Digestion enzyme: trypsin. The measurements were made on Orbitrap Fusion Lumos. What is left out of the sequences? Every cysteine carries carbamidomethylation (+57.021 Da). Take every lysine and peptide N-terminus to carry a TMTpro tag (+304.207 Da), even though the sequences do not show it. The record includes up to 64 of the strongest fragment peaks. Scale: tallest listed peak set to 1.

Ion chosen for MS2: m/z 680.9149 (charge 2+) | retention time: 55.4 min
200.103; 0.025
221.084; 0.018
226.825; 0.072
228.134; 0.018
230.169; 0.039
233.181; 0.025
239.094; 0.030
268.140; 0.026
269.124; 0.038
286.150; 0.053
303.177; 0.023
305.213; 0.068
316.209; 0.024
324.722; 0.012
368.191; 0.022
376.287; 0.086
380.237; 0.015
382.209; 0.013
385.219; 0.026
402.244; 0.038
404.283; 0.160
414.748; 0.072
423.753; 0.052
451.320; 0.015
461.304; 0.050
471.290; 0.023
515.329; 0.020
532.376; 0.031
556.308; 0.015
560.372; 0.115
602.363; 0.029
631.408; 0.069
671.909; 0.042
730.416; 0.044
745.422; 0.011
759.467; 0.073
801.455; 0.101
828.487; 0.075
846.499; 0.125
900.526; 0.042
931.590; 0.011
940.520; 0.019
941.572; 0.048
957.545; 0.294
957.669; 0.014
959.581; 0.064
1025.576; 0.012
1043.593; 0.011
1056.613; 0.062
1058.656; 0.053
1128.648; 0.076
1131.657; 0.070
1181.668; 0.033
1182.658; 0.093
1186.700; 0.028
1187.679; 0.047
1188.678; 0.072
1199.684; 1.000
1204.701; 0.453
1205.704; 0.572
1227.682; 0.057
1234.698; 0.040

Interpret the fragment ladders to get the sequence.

The precursor ion (m/z 680.9149, charge 2+) has a neutral mass of 1359.815 Da.

y series (read from the C-terminus; start 19.018, water plus a proton):
y2 303.177: +284.159 = possibly Q + R
y3 402.244: +99.067 = V
y4 515.329: +113.085 = L/I
y5 602.363: +87.034 = S
y6 730.416: +128.053 = Q
y7 801.455: +71.039 = A
y8 900.526: +99.071 = V
y9 957.545: +57.019 = G
Difference between MH+ and the last y ion: 403.28 = V with the terminal +304.21

The b series goes from the N-terminus, and its starting value is a proton (1.007):
b1 404.283: +403.276 = V with the terminal +304.21
b2 461.304: +57.021 = G
b3 560.372: +99.068 = V
b4 631.408: +71.036 = A
b5 759.467: +128.059 = Q
b6 846.499: +87.032 = S
b7 959.581: +113.082 = L/I
b8 1058.656: +99.075 = V
b9 1186.700: +128.044 = Q
Taking water and the last b ion from MH+ leaves 156.11 = R

Sequence matched: VGVAQSIVQR (theoretical mass 1359.816 Da). The masses do not tell L from I, so that choice is not read from the ladders.

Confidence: very high, 99%
Assignments: 957.55 y9+ | 404.28 b1+ | 846.50 b6+ | 560.37 b3+ | 801.46 y7+ | 376.29 a1+ | 828.49 b6-H2O+ | 759.47 b5+ | 631.41 b4+ | 305.21 whole tag | 959.58 b7+ | 1058.66 b8+ | 286.15 y2-NH3+ | 461.30 b2+ | 941.57 b7-H2O+ | 730.42 y6+ | 900.53 y8+ | 671.91 p-H2O++ | 402.24 y3+ | 532.38 a3+ | 602.36 y5+ | 1186.70 b9+ | 385.22 y3-NH3+ | 303.18 y2+ | 515.33 y4+ | 940.52 y9-NH3+ | 228.13 GVA internal | 931.59 a7+